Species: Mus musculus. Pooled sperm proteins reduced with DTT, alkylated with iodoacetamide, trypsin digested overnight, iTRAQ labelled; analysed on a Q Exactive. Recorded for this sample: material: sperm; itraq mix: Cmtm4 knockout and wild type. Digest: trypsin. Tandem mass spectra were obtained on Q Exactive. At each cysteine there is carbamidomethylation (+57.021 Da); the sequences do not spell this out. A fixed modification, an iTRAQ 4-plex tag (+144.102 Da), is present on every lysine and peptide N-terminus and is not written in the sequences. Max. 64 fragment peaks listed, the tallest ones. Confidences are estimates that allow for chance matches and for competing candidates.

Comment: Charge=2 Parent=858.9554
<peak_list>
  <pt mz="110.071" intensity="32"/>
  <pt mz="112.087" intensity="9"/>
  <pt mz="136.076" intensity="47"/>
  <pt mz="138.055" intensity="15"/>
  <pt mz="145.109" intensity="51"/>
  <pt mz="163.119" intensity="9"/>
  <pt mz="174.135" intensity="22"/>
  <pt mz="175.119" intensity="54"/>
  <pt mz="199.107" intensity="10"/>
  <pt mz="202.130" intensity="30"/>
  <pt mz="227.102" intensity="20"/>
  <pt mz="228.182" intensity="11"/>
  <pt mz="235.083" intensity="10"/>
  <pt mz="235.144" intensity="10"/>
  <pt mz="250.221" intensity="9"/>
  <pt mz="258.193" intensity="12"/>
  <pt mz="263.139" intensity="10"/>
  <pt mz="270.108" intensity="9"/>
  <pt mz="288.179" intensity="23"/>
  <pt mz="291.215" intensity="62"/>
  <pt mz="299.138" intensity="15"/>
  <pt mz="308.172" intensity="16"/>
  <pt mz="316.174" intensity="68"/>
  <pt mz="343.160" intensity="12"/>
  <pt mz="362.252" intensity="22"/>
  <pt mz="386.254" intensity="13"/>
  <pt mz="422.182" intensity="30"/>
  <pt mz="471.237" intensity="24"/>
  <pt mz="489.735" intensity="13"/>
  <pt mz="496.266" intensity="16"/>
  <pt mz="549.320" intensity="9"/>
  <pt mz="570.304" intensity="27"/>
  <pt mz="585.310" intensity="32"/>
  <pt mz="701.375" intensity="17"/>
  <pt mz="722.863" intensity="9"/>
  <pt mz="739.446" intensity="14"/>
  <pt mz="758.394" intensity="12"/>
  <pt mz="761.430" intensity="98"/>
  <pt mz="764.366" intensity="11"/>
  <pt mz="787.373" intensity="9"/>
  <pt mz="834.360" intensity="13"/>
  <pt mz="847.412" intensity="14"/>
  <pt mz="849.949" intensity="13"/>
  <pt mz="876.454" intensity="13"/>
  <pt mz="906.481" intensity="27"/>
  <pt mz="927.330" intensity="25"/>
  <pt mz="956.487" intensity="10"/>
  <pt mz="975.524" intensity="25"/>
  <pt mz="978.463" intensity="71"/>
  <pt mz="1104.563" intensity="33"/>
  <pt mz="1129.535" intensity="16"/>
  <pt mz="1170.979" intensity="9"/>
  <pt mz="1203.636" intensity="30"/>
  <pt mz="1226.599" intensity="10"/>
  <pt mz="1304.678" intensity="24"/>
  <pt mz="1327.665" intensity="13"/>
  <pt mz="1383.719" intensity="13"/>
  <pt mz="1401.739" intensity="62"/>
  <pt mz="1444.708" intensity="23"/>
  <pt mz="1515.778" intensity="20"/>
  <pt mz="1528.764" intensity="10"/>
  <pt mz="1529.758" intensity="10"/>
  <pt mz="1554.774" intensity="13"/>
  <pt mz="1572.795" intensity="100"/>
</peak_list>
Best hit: GNPTVEVDLYTAK with a sodium ion in place of a proton (+21.982 Da); the site is not settled 90%
Fragment ions:
Imm-Y: 136.076
whole tag: 145.109
a1: 174.135
internal PT: 199.107
b1: 202.130
a2: 288.179
y1: 291.215
b2: 316.174
y2: 362.252
b4-H2O: 496.266
y11(2+): 701.375
y5: 739.446
y12(2+): 758.394
precursor-H2O(2+): 849.949
y6: 876.454
y7: 975.524
b8: 978.463
y8: 1104.563
y9: 1203.636
y10: 1304.678
y11-H2O: 1383.719
y11: 1401.739
y12: 1515.778